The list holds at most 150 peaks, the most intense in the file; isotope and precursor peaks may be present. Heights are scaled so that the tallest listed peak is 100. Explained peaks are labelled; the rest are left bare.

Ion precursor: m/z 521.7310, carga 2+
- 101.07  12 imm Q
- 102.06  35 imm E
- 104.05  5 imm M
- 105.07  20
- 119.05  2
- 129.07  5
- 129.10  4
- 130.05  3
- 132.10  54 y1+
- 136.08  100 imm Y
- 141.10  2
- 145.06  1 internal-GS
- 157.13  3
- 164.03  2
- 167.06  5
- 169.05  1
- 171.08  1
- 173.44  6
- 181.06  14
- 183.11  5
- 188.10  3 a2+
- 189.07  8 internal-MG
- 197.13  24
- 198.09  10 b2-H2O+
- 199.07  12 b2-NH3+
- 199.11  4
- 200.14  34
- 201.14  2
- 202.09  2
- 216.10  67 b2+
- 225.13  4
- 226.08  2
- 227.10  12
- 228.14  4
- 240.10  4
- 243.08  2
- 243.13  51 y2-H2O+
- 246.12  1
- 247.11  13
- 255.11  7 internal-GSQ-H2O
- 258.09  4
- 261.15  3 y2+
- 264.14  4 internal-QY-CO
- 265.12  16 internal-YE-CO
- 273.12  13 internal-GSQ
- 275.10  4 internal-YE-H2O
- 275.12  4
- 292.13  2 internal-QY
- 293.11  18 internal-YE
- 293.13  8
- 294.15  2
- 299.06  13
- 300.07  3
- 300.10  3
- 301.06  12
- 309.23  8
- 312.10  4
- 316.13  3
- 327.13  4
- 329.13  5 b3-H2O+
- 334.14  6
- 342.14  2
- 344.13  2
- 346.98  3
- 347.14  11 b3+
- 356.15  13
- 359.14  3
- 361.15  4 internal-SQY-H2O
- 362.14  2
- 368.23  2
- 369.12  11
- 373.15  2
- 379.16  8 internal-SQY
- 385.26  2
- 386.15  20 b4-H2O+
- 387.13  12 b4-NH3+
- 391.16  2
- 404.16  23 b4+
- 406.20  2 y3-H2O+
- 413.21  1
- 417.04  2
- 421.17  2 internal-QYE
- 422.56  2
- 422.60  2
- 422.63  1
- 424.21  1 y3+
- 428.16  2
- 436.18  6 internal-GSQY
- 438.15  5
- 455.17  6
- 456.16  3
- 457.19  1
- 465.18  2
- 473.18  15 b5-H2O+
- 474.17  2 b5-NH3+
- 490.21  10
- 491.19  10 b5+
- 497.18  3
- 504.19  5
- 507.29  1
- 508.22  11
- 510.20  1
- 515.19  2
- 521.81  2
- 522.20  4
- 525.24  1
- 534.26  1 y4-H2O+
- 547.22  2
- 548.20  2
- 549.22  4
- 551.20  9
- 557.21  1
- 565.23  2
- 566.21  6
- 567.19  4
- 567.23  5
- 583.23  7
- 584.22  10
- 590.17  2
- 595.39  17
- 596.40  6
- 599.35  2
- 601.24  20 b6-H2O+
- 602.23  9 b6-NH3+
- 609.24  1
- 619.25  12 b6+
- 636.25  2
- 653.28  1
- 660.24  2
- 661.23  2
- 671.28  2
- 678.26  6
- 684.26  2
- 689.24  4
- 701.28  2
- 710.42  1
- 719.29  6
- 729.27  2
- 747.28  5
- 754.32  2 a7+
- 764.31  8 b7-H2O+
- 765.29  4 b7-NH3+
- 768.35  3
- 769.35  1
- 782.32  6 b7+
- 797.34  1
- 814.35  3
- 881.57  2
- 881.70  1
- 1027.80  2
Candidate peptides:
1) SQMGSQYEL	fairly confident, 95%
Error: +3.6 ppm
Bond coverage: 7 of 8
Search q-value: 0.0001
Protein's organism: Homo sapiens
Residues whose order the peaks leave open: S1-Q2

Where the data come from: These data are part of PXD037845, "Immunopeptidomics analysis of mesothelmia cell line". Sample from Homo sapiens. Take into account that no protease digestion was applied to these peptides. Mass spectrometer: Orbitrap Fusion.